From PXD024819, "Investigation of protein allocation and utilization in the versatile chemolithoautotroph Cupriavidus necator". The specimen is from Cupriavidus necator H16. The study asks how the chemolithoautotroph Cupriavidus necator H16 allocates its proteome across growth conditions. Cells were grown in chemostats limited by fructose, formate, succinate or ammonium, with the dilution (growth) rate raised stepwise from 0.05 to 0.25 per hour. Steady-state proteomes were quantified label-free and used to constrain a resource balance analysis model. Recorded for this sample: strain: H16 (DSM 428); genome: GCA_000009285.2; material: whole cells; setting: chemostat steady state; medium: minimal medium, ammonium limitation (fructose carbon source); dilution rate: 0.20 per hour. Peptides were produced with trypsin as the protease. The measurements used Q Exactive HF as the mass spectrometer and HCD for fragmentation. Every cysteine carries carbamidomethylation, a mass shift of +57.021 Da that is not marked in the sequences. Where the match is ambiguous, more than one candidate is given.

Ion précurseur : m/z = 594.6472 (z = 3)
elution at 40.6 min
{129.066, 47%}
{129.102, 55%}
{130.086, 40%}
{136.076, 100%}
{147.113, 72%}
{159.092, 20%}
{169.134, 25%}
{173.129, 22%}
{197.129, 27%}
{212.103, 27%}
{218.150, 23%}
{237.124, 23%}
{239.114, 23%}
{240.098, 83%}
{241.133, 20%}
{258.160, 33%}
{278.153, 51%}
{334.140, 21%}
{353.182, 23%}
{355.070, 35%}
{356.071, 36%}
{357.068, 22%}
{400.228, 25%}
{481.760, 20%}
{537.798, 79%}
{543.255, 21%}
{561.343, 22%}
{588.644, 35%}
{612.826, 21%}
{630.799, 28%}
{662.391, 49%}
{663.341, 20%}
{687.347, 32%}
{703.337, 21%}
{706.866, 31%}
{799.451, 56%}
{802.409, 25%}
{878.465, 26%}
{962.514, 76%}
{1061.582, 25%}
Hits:
#1 QQLSTYVYHTGLIMK (prob. 99%)
Molecular formula: C81H128N20O23S | Calculated mass: 1780.9182 Da | Precursor mass error: +0.9 ppm | Intensity explained: 64% | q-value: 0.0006 | Species: Cupriavidus necator
Assignments: Imm-Y 136.076; b(2)-NH3 240.098; y(8) 962.514; y(1) 147.113; y(7) 799.451; y(1)-H2O 129.102; y(2) 278.153; y(6) 662.391; y(1)-NH3 130.086; p-H2O^3+ 588.644; b(12)-H2O^2+ 687.347; y(12)^2+ 706.866; b(11)-H2O^2+ 630.799; b(7)-H2O 802.409; y(7)^2+ 400.228; y(9) 1061.582; b(3)-NH3 353.182; b(2)-H2O 239.114; y(5) 561.343; b(6)-H2O 703.337; y(10)^2+ 612.826; y(8)^2+ 481.760